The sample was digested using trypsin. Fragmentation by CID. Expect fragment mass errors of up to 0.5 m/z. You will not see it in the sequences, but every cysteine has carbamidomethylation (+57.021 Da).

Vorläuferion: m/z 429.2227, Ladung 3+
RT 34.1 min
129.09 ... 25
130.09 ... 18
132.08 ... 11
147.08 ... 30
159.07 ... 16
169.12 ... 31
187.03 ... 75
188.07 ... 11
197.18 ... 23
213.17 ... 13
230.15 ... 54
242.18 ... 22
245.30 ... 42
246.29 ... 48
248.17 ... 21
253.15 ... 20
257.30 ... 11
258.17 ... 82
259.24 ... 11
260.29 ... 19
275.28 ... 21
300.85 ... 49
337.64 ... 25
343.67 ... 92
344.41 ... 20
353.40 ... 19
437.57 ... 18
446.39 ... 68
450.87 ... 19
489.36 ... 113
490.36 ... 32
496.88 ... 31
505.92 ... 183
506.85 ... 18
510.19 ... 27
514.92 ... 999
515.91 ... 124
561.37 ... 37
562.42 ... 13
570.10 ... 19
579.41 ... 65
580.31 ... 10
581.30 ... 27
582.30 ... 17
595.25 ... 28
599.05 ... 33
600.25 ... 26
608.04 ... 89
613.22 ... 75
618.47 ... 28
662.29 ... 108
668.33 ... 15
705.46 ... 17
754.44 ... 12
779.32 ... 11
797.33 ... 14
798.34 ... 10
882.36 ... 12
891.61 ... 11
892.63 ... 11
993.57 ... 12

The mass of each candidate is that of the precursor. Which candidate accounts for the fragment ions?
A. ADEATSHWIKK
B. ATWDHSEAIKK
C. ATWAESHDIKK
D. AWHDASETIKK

D, that is, AWHDASETIKK.

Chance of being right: 0.99
Ions assigned: 129.09 -> y1-H2O | 147.08 -> y1 | 230.15 -> a2 | 245.30 -> y4++ | 258.17 -> b2 | 275.28 -> y2 | 300.85 -> y5-H2O++ | 343.67 -> y9+++ | 446.39 -> y8++ | 489.36 -> y4 | 490.36 -> y4 isotope | 505.92 -> y9-H2O++ | 510.19 -> b4 | 514.92 -> y9++ | 561.37 -> b10-H2O++ | 581.30 -> b5 | 608.04 -> y10++ | 618.47 -> y5 | 668.33 -> b6 | 705.46 -> y6 | 797.33 -> b7